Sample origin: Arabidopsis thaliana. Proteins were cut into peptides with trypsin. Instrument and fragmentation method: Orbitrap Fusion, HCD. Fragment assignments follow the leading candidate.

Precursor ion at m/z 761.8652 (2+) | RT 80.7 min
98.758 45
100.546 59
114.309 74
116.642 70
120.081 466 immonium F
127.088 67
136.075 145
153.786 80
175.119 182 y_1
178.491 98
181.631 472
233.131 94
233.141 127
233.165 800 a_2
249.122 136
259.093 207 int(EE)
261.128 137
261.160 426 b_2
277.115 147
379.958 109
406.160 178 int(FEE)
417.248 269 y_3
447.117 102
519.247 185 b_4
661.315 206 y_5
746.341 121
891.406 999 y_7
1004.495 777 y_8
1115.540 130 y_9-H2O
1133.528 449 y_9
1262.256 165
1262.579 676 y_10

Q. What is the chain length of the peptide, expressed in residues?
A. 12 residues long.

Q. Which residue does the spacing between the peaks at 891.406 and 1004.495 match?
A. They sit 113.089 apart, and that matches leucine or isoleucine (L/I) (residue mass 113.084).

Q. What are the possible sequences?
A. LFEEIETEDIER (very high, 99%)

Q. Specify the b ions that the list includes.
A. b2 and b4.

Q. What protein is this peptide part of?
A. Cell cycle control crn (Crooked neck) protein-like (Q8GTX9), residues 392 to 403; it is shared, with other genes numbering 2.

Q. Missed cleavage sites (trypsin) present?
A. No.